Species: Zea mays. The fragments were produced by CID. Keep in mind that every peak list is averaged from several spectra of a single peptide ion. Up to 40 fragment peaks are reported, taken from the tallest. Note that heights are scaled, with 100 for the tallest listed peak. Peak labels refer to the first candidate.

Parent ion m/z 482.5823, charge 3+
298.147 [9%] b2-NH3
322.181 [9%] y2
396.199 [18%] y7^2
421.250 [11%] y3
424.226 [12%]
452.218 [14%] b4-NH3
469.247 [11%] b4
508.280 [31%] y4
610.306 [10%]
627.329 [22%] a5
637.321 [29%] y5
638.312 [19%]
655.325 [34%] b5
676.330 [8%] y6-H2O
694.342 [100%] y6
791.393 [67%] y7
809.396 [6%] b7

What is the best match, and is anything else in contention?
KWPGWPGESVFR
Confidence in the match: 99%
Alternatives: none close

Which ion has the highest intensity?
The m/z 694.342 peak is y6, meaning the last 6 residues (GESVFR), charge 1+.